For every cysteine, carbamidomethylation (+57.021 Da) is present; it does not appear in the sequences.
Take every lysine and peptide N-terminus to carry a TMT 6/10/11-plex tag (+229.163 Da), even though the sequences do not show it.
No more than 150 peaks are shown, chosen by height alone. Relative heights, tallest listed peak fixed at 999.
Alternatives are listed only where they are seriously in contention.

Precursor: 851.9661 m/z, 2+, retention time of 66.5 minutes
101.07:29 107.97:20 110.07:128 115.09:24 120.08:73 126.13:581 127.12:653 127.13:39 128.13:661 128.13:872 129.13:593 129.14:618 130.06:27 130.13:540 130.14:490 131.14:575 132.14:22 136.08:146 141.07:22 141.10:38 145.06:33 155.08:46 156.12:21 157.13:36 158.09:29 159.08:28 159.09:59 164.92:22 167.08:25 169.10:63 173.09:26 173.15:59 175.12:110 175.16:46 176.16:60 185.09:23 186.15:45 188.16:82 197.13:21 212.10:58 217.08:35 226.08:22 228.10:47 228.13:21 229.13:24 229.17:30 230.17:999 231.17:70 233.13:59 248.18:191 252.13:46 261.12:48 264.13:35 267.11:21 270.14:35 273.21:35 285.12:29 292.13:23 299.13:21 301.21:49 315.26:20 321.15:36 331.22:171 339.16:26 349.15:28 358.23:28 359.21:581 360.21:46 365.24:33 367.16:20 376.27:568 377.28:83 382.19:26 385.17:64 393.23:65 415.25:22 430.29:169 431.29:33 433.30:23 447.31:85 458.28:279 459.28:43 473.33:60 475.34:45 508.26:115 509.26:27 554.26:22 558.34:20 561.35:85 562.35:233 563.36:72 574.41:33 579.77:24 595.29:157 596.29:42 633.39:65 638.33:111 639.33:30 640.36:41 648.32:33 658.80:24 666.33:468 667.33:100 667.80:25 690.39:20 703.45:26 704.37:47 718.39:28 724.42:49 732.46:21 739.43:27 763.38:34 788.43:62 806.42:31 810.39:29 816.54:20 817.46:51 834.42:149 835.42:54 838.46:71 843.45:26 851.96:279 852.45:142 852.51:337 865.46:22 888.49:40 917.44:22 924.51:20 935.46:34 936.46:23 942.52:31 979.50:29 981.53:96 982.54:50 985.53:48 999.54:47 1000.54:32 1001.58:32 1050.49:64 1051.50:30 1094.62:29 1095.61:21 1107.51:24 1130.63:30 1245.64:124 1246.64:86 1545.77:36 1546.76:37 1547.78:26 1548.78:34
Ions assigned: imm. F (120.08), tag reporter (126.13), tag reporter (127.12), tag reporter (127.13), tag reporter (128.13), tag reporter (128.13), tag reporter (129.13), tag reporter (129.14), tag reporter (130.13), tag reporter (130.14), tag reporter (131.14), tag reporter isotope (132.14), imm. Y (136.08), tag ion (230.17), tag ion isotope (231.17), a1 (331.22), internal YNA (349.15), b1 (359.21), b1 isotope (360.21), y1 (376.27), y1 isotope (377.28), a2 (430.29), a2 isotope (431.29), y2 (447.31), b2 (458.28), b2 isotope (459.28), y3 (561.35), b4 (718.39), y4 (724.42), y5 (838.46), p-NH3++ (843.45), p++ (851.96), b5 (865.46), b6 (979.50), y6 (985.53), y8 (1245.64), y8 isotope (1246.64)
Peptide candidates: {"EVPYFNYNAK": "near certain"}
PTMs: only the fixed ones
Molecular formula: C75[13C]8H121N15[15N]2O21
Theoretical neutral mass: 1701.9132 Da
Explained intensity: 63%
Bonds covered: 8 of 9
Precursor neutral mass: 1701.918 Da
Order taken from the database: P3-Y4

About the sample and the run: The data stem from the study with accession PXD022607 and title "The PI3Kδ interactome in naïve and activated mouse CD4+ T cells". The sample was prepared from Mus musculus. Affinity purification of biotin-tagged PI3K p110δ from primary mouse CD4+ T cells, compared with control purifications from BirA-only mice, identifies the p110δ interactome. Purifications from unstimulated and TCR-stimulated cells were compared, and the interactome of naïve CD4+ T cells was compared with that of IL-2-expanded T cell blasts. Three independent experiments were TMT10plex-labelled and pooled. Sample conditions: material: CD4+ T cell blasts; extract: streptavidin affinity purification; mixed: p110δ-AviTag vs control pull-down, unstimulated vs TCR-stimulated. The protease here was trypsin. Acquired on Q Exactive Plus with HCD.